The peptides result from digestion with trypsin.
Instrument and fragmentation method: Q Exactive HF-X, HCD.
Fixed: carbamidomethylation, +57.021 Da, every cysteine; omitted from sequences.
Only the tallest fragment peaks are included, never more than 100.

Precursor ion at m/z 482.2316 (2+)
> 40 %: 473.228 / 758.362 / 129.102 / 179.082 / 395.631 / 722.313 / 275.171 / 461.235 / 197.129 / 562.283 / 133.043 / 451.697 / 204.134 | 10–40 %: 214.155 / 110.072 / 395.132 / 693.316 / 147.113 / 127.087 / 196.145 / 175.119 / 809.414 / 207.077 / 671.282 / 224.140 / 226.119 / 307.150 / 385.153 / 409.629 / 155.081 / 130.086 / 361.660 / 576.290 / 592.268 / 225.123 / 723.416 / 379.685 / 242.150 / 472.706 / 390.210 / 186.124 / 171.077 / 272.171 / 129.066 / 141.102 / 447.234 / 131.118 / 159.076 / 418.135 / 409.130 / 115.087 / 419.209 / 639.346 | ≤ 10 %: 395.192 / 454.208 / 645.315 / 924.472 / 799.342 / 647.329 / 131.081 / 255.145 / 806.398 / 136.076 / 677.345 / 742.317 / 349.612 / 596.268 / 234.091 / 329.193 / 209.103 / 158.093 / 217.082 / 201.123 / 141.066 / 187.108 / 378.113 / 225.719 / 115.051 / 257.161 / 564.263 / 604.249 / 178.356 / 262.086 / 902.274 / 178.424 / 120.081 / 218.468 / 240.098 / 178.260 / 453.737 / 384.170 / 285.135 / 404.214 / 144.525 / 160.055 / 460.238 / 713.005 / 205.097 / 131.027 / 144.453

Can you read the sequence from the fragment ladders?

The precursor is at m/z 482.2316, its charge is 2+, and its neutral mass is 962.449 Da.

y series read C-terminus first; origin at water plus a proton (19.018):
y1 147.113: +128.095 = K
y2 204.134: +57.021 = G
y3 275.171: +71.037 = A
y4 404.214: +129.043 = E
y5 461.235: +57.021 = G
y6 562.283: +101.048 = T
y7 722.313: +160.030 = C(+57.02)
Mass difference, last y ion to MH+: 241.14 = tentatively L/I + Q, order unknown

Combined: [241.14]CTGEAGK. These steps give only the mass of each gap.

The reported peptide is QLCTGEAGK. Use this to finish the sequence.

QL accounts for the 241.14 gap (calc. 241.143).
Its calculated mass is 962.449 Da, and the precursor gives 962.449.

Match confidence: very strong
Assigned peaks:
147.113 y1
204.134 y2
275.171 y3
404.214 y4
461.235 y5
562.283 y6
722.313 y7
361.660 y7 2+
242.150 b2
129.102 y1-H2O
130.086 y1-NH3
186.124 y2-H2O
187.108 y2-NH3
257.161 y3-H2O
224.140 b2-H2O
225.123 b2-NH3
384.170 b3-H2O
385.153 b3-NH3
671.282 b6-H2O
742.317 b7-H2O
799.342 b8-H2O
214.155 a2
473.228 parent-H2O 2+
133.043 immonium C(cam)